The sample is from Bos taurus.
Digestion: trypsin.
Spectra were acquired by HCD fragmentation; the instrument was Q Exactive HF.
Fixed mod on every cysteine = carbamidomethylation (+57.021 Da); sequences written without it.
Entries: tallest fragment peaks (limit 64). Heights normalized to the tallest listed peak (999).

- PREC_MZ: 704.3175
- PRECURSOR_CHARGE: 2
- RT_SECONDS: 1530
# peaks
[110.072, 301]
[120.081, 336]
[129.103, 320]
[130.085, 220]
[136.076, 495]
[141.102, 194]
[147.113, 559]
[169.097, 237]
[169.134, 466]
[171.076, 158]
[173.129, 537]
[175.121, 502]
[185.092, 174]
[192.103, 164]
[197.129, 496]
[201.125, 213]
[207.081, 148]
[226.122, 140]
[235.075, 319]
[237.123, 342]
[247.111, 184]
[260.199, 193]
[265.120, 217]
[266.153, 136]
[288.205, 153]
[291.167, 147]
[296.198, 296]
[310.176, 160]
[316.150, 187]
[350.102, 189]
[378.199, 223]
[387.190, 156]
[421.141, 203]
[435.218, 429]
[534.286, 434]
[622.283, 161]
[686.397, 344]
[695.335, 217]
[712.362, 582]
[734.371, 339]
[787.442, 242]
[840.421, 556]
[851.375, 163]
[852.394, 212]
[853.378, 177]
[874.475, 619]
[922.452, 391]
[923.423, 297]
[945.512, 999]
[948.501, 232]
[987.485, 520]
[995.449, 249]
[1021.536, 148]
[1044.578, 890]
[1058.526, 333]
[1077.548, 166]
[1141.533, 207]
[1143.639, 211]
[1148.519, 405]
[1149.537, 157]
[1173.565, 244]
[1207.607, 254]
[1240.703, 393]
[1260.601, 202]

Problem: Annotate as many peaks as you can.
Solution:
175.121  y1
712.362  y6
840.421  y7
987.485  y8
1058.526  y9
1173.565  y10
1260.601  y11
235.075  b2
350.102  b3
421.141  b4
695.335  y6-NH3
622.283  y11-NH3²⁺
171.076  b2-CH4SO
207.081  a2
120.081  imm F
136.076  imm Y

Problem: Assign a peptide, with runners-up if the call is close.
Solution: M[Oxidation]SDAFQSSSIYR (0.99)

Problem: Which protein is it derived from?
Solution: Transmembrane protease serine (TMPRSS11BNL, A0A3Q1MRJ0), residues 82 to 93.

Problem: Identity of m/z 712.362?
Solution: That peak, m/z 712.362, is y6: the last 6 residues (SSSIYR), charge 1+.

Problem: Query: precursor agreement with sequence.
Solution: The theoretical value, m/z 704.3141, yields a relative error of +4.8 ppm.